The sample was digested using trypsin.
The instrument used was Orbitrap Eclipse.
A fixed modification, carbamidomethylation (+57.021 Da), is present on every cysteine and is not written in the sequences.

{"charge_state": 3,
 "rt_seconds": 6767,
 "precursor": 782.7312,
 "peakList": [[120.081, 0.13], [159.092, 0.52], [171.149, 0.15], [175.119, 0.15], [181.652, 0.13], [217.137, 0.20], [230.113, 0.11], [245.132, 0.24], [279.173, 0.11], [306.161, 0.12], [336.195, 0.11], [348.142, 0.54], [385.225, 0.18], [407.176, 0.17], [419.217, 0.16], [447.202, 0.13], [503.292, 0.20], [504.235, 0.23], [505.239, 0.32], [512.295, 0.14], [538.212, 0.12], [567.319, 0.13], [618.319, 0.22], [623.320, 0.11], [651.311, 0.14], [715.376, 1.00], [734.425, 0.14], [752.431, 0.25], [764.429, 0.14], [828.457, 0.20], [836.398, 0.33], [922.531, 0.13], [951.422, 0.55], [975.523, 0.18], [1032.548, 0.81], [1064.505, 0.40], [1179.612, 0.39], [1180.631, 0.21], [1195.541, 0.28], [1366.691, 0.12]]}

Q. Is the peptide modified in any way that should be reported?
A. The answer is no.

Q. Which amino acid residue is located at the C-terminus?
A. The residue is arginine (R).

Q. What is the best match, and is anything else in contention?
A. ENAKPVIVATQMLDSMIENSR
Certainty: very strong

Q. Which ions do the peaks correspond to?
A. y1 175.119 | b10-H2O^2 503.292 | y4 505.239 | b10^2 512.295 | b11-H2O^2 567.319 | y5 618.319 | b7-H2O 734.425 | b7 752.431 | y7 836.398 | b9 922.531 | y8 951.422 | y9 1064.505 | y10 1195.541

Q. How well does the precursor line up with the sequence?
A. The theoretical value, m/z 782.7312, yields a relative error of -0.1 ppm.

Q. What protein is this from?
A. Pyruvate kinase (pyk, P9WKE5), residues 267 to 287.

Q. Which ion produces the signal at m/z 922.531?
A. The peak at m/z 922.531 is b9: the first 9 residues (ENAKPVIVA), charge 1+.

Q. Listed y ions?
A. y1, y4, y5, y7, y8, y9 and y10.